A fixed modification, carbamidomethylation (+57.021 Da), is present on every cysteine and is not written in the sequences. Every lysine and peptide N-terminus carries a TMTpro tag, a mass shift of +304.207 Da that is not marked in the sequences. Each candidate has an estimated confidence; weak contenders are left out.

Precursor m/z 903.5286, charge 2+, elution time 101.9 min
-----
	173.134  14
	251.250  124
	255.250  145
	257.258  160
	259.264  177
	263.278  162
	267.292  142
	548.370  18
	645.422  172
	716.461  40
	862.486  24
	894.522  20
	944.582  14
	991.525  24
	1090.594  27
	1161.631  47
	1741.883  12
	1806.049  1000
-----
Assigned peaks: {"548.370": "y2+ +PK", "645.422": "y3+ +P", "716.461": "y4+ +A", "944.582": "y6+ +EV", "862.486": "b5+", "991.525": "b6+ +E", "1090.594": "b7+ +V", "1161.631": "b8+ +A", "894.522": "precursor-H2O++", "1806.049": "precursor+"}
Peptide candidates:
#1 SIEEVEVAPPK 0.99
Modified residues: only the fixed ones
Calculated mass: 1805.0432 Da
Precursor error: -0.3 ppm
Bond coverage: 5 of 10
Observed mass: 1805.043 Da
Peptide ends: one end was not made by the enzyme
Order not shown by the fragments: S1-V5, P10-K11

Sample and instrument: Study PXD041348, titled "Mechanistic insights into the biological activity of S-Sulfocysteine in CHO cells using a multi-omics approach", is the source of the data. Species sampled: Cricetulus griseus. Digestion enzyme: trypsin. These spectra were measured on timsTOF Pro.